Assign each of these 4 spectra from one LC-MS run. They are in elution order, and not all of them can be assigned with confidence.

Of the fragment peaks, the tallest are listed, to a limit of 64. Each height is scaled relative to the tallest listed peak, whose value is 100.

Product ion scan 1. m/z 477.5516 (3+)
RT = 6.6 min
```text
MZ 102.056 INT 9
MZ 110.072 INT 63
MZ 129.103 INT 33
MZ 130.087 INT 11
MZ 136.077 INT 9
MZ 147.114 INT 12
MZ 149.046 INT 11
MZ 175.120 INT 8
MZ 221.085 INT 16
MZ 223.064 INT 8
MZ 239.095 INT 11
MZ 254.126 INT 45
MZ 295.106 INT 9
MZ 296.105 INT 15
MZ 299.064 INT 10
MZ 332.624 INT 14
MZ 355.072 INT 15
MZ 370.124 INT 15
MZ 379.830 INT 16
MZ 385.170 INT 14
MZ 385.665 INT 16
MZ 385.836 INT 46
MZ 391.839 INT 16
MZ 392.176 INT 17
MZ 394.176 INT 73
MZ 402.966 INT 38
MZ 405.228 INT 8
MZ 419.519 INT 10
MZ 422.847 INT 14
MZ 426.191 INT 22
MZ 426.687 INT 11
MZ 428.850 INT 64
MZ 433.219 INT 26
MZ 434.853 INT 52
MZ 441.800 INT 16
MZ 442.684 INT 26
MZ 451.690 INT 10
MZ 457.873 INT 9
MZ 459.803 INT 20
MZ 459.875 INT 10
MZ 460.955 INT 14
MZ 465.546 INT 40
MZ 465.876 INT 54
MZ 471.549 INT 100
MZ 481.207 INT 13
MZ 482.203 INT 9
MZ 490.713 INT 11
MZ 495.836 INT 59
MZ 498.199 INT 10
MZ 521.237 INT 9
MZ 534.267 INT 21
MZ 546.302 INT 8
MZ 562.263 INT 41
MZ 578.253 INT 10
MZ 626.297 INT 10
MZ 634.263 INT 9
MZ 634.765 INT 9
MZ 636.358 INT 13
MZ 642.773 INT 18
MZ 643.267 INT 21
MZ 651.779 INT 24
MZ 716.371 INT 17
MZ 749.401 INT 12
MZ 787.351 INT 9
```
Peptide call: RFEEAVDRNEK plus a calcium ion in place of two protons (+37.947 Da), site not determined
Probability: 90%
From protein: Mitochondrial outer membrane protein OM45 (OM45, P16547) | Position in protein: 142-152
Marked peaks:
```text
MZ 102.056 INT 9 [immonium E]
MZ 110.072 INT 63 [none]
MZ 129.103 INT 33 [y1-H2O]
MZ 130.087 INT 11 [y1-NH3]
MZ 136.077 INT 9 [none]
MZ 147.114 INT 12 [y1]
MZ 149.046 INT 11 [none]
MZ 175.120 INT 8 [none]
MZ 221.085 INT 16 [none]
MZ 223.064 INT 8 [none]
MZ 239.095 INT 11 [none]
MZ 254.126 INT 45 [none]
MZ 295.106 INT 9 [none]
MZ 296.105 INT 15 [none]
MZ 299.064 INT 10 [none]
MZ 332.624 INT 14 [none]
MZ 355.072 INT 15 [none]
MZ 370.124 INT 15 [none]
MZ 379.830 INT 16 [none]
MZ 385.170 INT 14 [none]
MZ 385.665 INT 16 [none]
MZ 385.836 INT 46 [none]
MZ 391.839 INT 16 [none]
MZ 392.176 INT 17 [none]
MZ 394.176 INT 73 [none]
MZ 402.966 INT 38 [none]
MZ 405.228 INT 8 [a3]
MZ 419.519 INT 10 [none]
MZ 422.847 INT 14 [none]
MZ 426.191 INT 22 [y7-H2O++]
MZ 426.687 INT 11 [y7-NH3++]
MZ 428.850 INT 64 [none]
MZ 433.219 INT 26 [b3]
MZ 434.853 INT 52 [none]
MZ 441.800 INT 16 [none]
MZ 442.684 INT 26 [none]
MZ 451.690 INT 10 [none]
MZ 457.873 INT 9 [none]
MZ 459.803 INT 20 [none]
MZ 459.875 INT 10 [none]
MZ 460.955 INT 14 [none]
MZ 465.546 INT 40 [none]
MZ 465.876 INT 54 [none]
MZ 471.549 INT 100 [prec-H2O+++]
MZ 481.207 INT 13 [none]
MZ 482.203 INT 9 [none]
MZ 490.713 INT 11 [y8-H2O++]
MZ 495.836 INT 59 [none]
MZ 498.199 INT 10 [none]
MZ 521.237 INT 9 [b8++]
MZ 534.267 INT 21 [a4]
MZ 546.302 INT 8 [y4]
MZ 562.263 INT 41 [b4]
MZ 578.253 INT 10 [b9++]
MZ 626.297 INT 10 [none]
MZ 634.263 INT 9 [b10-NH3++]
MZ 634.765 INT 9 [b10-NH3++ isotope]
MZ 636.358 INT 13 [none]
MZ 642.773 INT 18 [b10++]
MZ 643.267 INT 21 [none]
MZ 651.779 INT 24 [none]
MZ 716.371 INT 17 [none]
MZ 749.401 INT 12 [none]
MZ 787.351 INT 9 [none]
```

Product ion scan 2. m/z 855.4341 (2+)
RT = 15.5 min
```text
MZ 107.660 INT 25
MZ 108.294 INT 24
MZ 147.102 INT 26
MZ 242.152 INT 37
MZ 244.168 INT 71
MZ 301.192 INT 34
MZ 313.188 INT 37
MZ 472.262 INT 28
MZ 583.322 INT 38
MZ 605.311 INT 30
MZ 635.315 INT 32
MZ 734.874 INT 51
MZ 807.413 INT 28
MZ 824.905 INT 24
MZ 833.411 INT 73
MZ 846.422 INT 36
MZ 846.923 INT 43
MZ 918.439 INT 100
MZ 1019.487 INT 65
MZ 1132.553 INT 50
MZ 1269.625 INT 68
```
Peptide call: LQAQHLTPSEPNAGPK with a sodium ion in place of a proton (+21.982 Da); the site is not settled
Probability: 90%
From protein: Succinate/fumarate mitochondrial transporter (SFC1, P33303) | Position in protein: 139-154
Marked peaks:
```text
MZ 107.660 INT 25 [none]
MZ 108.294 INT 24 [none]
MZ 147.102 INT 26 [none]
MZ 242.152 INT 37 [b2]
MZ 244.168 INT 71 [y2]
MZ 301.192 INT 34 [y3]
MZ 313.188 INT 37 [b3]
MZ 472.262 INT 28 [none]
MZ 583.322 INT 38 [y6]
MZ 605.311 INT 30 [none]
MZ 635.315 INT 32 [y12++]
MZ 734.874 INT 51 [y14++]
MZ 807.413 INT 28 [none]
MZ 824.905 INT 24 [none]
MZ 833.411 INT 73 [none]
MZ 846.422 INT 36 [prec-H2O++]
MZ 846.923 INT 43 [prec-NH3++]
MZ 918.439 INT 100 [y9]
MZ 1019.487 INT 65 [y10]
MZ 1132.553 INT 50 [y11]
MZ 1269.625 INT 68 [y12]
```

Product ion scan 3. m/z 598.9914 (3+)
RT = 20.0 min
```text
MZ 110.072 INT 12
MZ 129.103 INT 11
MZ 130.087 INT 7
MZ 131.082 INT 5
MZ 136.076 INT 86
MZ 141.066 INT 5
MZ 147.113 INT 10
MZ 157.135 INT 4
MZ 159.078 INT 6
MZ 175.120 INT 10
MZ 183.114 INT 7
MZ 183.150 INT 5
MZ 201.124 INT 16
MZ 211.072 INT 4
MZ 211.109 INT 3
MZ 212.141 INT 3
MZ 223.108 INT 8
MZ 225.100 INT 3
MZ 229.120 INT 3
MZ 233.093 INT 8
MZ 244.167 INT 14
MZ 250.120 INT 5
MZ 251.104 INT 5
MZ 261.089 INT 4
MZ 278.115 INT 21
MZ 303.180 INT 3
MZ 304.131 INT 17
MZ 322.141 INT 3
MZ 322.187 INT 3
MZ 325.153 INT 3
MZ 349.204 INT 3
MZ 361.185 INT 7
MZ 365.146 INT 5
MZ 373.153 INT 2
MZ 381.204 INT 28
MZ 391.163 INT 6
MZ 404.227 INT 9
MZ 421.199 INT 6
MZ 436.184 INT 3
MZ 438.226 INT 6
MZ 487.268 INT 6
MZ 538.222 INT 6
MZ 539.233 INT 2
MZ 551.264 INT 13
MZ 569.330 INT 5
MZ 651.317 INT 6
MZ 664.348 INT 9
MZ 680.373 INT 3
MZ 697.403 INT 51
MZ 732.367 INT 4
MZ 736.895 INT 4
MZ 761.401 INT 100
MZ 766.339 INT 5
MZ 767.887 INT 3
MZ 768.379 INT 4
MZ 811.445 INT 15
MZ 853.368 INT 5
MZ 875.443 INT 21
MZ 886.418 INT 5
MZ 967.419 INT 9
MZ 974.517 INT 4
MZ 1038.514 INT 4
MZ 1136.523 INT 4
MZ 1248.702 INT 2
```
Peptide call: AIHSHGAPFRPEYALK via the M+1 peak
Probability: 40%
Marked peaks:
```text
MZ 110.072 INT 12 [immonium H]
MZ 129.103 INT 11 [y1-H2O]
MZ 130.087 INT 7 [y1-NH3]
MZ 131.082 INT 5 [none]
MZ 136.076 INT 86 [immonium Y]
MZ 141.066 INT 5 [none]
MZ 147.113 INT 10 [y1]
MZ 157.135 INT 4 [a2]
MZ 159.078 INT 6 [none]
MZ 175.120 INT 10 [none]
MZ 183.114 INT 7 [none]
MZ 183.150 INT 5 [none]
MZ 201.124 INT 16 [none]
MZ 211.072 INT 4 [none]
MZ 211.109 INT 3 [none]
MZ 212.141 INT 3 [none]
MZ 223.108 INT 8 [none]
MZ 225.100 INT 3 [none]
MZ 229.120 INT 3 [none]
MZ 233.093 INT 8 [none]
MZ 244.167 INT 14 [none]
MZ 250.120 INT 5 [none]
MZ 251.104 INT 5 [none]
MZ 261.089 INT 4 [none]
MZ 278.115 INT 21 [none]
MZ 303.180 INT 3 [none]
MZ 304.131 INT 17 [none]
MZ 322.141 INT 3 [none]
MZ 322.187 INT 3 [b3]
MZ 325.153 INT 3 [none]
MZ 349.204 INT 3 [none]
MZ 361.185 INT 7 [none]
MZ 365.146 INT 5 [none]
MZ 373.153 INT 2 [none]
MZ 381.204 INT 28 [none]
MZ 391.163 INT 6 [none]
MZ 404.227 INT 9 [none]
MZ 421.199 INT 6 [none]
MZ 436.184 INT 3 [none]
MZ 438.226 INT 6 [none]
MZ 487.268 INT 6 [none]
MZ 538.222 INT 6 [none]
MZ 539.233 INT 2 [none]
MZ 551.264 INT 13 [none]
MZ 569.330 INT 5 [none]
MZ 651.317 INT 6 [none]
MZ 664.348 INT 9 [none]
MZ 680.373 INT 3 [none]
MZ 697.403 INT 51 [none]
MZ 732.367 INT 4 [b13++]
MZ 736.895 INT 4 [y13++]
MZ 761.401 INT 100 [none]
MZ 766.339 INT 5 [none]
MZ 767.887 INT 3 [b14++]
MZ 768.379 INT 4 [none]
MZ 811.445 INT 15 [none]
MZ 853.368 INT 5 [none]
MZ 875.443 INT 21 [none]
MZ 886.418 INT 5 [none]
MZ 967.419 INT 9 [none]
MZ 974.517 INT 4 [none]
MZ 1038.514 INT 4 [none]
MZ 1136.523 INT 4 [none]
MZ 1248.702 INT 2 [none]
```

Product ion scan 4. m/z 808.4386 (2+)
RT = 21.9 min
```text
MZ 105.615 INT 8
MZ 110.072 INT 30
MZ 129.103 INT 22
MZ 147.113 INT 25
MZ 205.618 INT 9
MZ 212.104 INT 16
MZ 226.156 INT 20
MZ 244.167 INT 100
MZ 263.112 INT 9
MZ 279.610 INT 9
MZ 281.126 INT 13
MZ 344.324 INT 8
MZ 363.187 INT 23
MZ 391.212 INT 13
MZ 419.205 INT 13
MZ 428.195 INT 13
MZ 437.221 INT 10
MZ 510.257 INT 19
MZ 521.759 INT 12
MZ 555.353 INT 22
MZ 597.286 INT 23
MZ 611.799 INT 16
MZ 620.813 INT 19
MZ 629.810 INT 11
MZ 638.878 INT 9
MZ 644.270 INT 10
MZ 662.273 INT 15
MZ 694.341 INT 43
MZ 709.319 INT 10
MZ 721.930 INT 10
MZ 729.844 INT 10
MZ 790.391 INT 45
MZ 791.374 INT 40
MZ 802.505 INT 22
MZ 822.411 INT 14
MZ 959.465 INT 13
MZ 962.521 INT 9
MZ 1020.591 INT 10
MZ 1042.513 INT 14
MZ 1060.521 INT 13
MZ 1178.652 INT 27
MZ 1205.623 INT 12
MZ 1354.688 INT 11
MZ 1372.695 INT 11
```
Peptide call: ELGHSANIHTPTIPK via the M+1 peak
Probability: 99%
Intensity explained: 49% | From protein: ATP-dependent clpX-like chaperone, mitochondrial (MCX1, P38323) | Position in protein: 502-516
Marked peaks:
```text
MZ 105.615 INT 8 [none]
MZ 110.072 INT 30 [immonium H]
MZ 129.103 INT 22 [y1-H2O]
MZ 147.113 INT 25 [y1]
MZ 205.618 INT 9 [none]
MZ 212.104 INT 16 [none]
MZ 226.156 INT 20 [y2-H2O]
MZ 244.167 INT 100 [y2]
MZ 263.112 INT 9 [none]
MZ 279.610 INT 9 [none]
MZ 281.126 INT 13 [none]
MZ 344.324 INT 8 [none]
MZ 363.187 INT 23 [none]
MZ 391.212 INT 13 [none]
MZ 419.205 INT 13 [b4-H2O]
MZ 428.195 INT 13 [none]
MZ 437.221 INT 10 [b4]
MZ 510.257 INT 19 [none]
MZ 521.759 INT 12 [b10-H2O++]
MZ 555.353 INT 22 [y5]
MZ 597.286 INT 23 [none]
MZ 611.799 INT 16 [none]
MZ 620.813 INT 19 [b12-H2O++]
MZ 629.810 INT 11 [b12++]
MZ 638.878 INT 9 [none]
MZ 644.270 INT 10 [none]
MZ 662.273 INT 15 [none]
MZ 694.341 INT 43 [none]
MZ 709.319 INT 10 [b7]
MZ 721.930 INT 10 [none]
MZ 729.844 INT 10 [none]
MZ 790.391 INT 45 [none]
MZ 791.374 INT 40 [none]
MZ 802.505 INT 22 [none]
MZ 822.411 INT 14 [b8]
MZ 959.465 INT 13 [b9]
MZ 962.521 INT 9 [none]
MZ 1020.591 INT 10 [y9]
MZ 1042.513 INT 14 [b10-H2O]
MZ 1060.521 INT 13 [b10]
MZ 1178.652 INT 27 [y11]
MZ 1205.623 INT 12 [none]
MZ 1354.688 INT 11 [b13-NH3]
MZ 1372.695 INT 11 [none]
```

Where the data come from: The sample material stems from Saccharomyces cerevisiae. Recorded for this sample: material: mitochondria; genotype: fmp40 deletion; method: Orbitrap Exploris 480, DDA positive mode. Proteolysis was carried out with trypsin. Fragmentation used: HCD.